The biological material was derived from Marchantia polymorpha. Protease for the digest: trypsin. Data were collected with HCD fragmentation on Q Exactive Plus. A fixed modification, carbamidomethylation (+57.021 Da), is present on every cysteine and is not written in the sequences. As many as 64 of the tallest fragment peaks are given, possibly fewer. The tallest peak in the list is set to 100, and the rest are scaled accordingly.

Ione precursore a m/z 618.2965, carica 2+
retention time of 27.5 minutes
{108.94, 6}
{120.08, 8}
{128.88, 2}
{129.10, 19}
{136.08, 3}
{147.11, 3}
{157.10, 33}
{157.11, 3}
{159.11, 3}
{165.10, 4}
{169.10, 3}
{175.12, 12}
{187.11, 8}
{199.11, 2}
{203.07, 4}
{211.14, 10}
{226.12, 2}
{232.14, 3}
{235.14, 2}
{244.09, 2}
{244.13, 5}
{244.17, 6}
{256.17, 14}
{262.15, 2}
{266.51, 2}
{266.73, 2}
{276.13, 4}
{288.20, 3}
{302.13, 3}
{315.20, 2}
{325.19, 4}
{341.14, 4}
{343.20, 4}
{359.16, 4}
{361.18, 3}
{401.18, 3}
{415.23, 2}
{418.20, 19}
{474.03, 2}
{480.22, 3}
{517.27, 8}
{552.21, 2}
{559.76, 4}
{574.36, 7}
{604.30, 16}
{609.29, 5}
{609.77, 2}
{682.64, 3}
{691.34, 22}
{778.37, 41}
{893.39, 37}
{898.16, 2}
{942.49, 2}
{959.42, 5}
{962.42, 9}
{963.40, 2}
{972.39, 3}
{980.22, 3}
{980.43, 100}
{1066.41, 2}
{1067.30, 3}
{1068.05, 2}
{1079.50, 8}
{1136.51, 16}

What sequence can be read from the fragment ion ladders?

The precursor at m/z 618.2965 with charge 2+ has a neutral mass of 1234.578 Da.

The y ladder begins at 19.018 (water plus a proton) and is read from the C-terminus:
y1 175.12: +156.10 = R
y 361.18: +186.06 = possibly W, or A + D, or E + G (order not shown)
y 418.20: +57.02 = G
y 517.27: +99.07 = V
y 604.30: +87.03 = S
y 691.34: +87.04 = S
y 778.37: +87.03 = S
y 893.39: +115.02 = D
y 980.43: +87.04 = S
y 1079.50: +99.07 = V
y 1136.51: +57.01 = G
Taking the last y ion from MH+ leaves 99.08 = V

b-ion ladder, read starting at the N-terminus, from a single proton (1.007):
b 157.10: +156.09 = possibly R, or G + V (order not shown)
b 256.17: +99.07 = V
b 343.20: +87.03 = S

So far the sequence reads VGVSDSSSVG[186.06 Da]R, with masses in place of the unread parts.

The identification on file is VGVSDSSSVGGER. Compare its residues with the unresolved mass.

186.06: GE, 186.064 by calculation
The whole peptide comes to 1234.579 Da, against 1234.578 measured.

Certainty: firm, 99%
Explained peaks:
129.10  a_2
157.10  b_2
157.11  y_1-H2O
159.11  internal VS-CO
169.10  internal VS-H2O
175.12  y_1
187.11  internal VS
203.07  internal SD
226.12  internal GVS-H2O
244.09  internal GGE
244.13  internal GVS
256.17  b_3
302.13  internal VSD
315.20  a_4
325.19  b_4-H2O
343.20  b_4
359.16  internal GVSD
361.18  y_3
401.18  y_4-NH3
418.20  y_4
517.27  y_5
559.76  y_12-H2O²⁺
604.30  y_6
609.29  parent-H2O²⁺
691.34  y_7
778.37  y_8
893.39  y_9
962.42  y_10-H2O
963.40  y_10-NH3
980.43  y_10
1079.50  y_11
1136.51  y_12